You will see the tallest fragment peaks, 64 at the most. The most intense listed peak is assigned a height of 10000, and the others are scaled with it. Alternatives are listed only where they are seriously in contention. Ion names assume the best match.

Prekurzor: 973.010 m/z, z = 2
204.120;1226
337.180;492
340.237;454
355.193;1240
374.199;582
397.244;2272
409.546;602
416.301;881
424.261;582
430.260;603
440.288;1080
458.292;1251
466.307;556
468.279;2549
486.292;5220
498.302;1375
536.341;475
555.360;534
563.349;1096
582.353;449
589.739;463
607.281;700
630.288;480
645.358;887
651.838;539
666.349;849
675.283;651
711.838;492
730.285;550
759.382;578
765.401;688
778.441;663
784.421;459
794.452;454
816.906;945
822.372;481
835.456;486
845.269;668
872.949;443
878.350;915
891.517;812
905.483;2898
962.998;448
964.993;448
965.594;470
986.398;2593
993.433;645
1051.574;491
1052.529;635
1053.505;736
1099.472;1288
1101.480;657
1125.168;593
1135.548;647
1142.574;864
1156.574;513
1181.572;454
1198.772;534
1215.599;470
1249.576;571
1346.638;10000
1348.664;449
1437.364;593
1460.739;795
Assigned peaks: 498.302 is y4, 905.483 is y7 +PYF, 1135.548 is y9 +DD, 1249.576 is y10 +N, 1346.638 is y11 +P, 872.949 is y15²⁺, 486.292 is b5, 397.244 is b4-H2O, 468.279 is b5-H2O, 759.382 is internal-PYFHIT
Rank 1: SILTAIPNDDPYFHITK
Chance of being right: 0.90
Other possibilities: nothing close
Formula: C90H137N21O27; Theoretical neutral mass: 1943.9993 Da; Share of listed intensity explained: 41%; Cleavages seen: 7 of 16; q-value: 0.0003; Precursor neutral mass: 1944.005 Da

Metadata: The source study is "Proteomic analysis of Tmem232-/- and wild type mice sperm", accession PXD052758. Species of origin: Mus musculus. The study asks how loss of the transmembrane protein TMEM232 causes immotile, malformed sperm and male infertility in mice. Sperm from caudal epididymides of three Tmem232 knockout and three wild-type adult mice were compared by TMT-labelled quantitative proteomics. The sample: material: sperm from caudal epididymis; time: 8 weeks old; multiplexed genotypes: Tmem232 knockout and wild type. The protease here was trypsin. Acquisition was done on timsTOF Pro. These are deconvoluted peaks, so an ion of higher charge, the precursor included, can appear at its 1+ m/z.